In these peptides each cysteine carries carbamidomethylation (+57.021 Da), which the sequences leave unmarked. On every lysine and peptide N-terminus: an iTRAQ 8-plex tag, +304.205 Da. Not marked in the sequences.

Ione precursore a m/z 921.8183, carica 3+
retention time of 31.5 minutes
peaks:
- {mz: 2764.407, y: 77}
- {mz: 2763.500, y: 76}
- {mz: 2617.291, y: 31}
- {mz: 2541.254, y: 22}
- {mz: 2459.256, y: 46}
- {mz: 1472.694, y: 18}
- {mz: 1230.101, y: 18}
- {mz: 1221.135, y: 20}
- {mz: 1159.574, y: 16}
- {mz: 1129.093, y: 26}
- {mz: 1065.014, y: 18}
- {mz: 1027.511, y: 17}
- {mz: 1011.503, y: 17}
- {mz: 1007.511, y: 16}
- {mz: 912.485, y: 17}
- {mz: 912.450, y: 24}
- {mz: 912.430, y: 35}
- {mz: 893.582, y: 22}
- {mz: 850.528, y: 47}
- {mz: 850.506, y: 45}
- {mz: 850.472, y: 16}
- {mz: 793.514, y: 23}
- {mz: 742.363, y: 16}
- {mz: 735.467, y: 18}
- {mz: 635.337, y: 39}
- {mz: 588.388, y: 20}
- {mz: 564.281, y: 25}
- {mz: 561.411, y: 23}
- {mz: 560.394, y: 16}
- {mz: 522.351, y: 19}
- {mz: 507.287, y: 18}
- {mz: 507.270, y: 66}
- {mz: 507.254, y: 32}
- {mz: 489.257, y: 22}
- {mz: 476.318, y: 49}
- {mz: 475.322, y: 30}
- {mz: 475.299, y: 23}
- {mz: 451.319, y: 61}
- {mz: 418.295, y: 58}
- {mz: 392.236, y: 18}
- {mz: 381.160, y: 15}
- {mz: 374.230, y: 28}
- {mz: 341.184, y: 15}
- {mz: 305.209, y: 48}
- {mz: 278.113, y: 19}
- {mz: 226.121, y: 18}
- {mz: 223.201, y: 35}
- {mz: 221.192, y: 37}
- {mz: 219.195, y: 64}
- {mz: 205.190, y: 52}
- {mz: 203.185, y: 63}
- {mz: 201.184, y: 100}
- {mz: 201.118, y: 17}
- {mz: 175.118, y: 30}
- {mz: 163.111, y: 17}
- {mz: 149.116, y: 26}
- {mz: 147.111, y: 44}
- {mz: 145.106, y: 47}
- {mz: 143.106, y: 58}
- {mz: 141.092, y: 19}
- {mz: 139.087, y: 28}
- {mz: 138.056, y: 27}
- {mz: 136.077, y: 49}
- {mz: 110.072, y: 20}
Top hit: SDGAYNIFANDRESIGNLAK, probability 90%
Mods: only the fixed ones | Elemental formula: C106[13C]14H191N33[15N]2O39 | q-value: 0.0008 | Protein match: Nidogen 1 (NID1, A0ABI7YTU5) | Order not fixed by the main ion series: S1-D2, G3-A4, Y5-N6, I7-D11, R12-N17
Peak annotations:
y1 +K	451.319
y2 +A	522.351
y18 2+	1129.093
b2 +SD	507.270
b4 +GA	635.337
b6 +YN	912.430
b11	1472.694
b17 2+	1065.014
b2-H2O	489.257
b7-H2O	1007.511
imm(Y)	136.077

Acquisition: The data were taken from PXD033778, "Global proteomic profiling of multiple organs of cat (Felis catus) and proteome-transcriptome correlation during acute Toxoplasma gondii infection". Derived from Felis catus. Sample conditions: time: 7 days post-infection. The proteins had been digested by trypsin. Source instrument: TripleTOF 5600.